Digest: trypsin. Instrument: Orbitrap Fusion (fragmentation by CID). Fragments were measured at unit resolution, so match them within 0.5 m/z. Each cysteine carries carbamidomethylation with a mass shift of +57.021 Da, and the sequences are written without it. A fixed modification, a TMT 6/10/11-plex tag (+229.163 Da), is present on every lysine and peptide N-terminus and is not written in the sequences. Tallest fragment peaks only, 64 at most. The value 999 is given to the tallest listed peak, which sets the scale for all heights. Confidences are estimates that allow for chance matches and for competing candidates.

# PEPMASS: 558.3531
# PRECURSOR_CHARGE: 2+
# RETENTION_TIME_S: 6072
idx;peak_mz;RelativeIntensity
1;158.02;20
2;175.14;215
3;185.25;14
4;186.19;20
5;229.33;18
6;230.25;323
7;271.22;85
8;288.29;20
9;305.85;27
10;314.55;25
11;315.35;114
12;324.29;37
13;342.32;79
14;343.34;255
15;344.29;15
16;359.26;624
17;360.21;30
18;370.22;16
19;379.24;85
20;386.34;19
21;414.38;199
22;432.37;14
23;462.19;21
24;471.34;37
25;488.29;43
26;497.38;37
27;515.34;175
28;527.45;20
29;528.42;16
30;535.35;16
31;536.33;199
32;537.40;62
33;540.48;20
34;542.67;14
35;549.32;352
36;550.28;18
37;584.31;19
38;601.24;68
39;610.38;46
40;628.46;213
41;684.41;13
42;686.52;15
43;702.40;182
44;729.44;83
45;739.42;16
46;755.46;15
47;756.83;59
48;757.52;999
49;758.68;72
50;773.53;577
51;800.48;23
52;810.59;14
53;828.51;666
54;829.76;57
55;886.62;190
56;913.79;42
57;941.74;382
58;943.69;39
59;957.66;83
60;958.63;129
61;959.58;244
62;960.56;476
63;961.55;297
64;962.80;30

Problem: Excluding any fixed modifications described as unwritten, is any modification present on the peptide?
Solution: No, none to report.

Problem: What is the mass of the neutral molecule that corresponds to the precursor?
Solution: 1114.692 Da, obtained as 2 × (m/z − 1.00728).

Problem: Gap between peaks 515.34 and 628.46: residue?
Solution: Difference 113.12, in line with leucine or isoleucine (L/I) (residue mass 113.08).

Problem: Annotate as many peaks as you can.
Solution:
ion	m/z
y1	175.14
y2-NH3	271.22
a1	315.35
y3-NH3	342.32
b1	343.34
y3	359.26
y3 M+1	360.21
b2	414.38
y4-NH3	471.34
y4	488.29
b3-H2O	497.38
b3	515.34
precursor-H2O(2+)	549.32
b4-H2O	610.38
b4	628.46
y6	702.40
b5	757.52
b5 M+1	758.68
y7	773.53
a6	800.48
b6	828.51
b7	941.74

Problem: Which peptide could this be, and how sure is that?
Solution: LATLEALR (prob. 99%)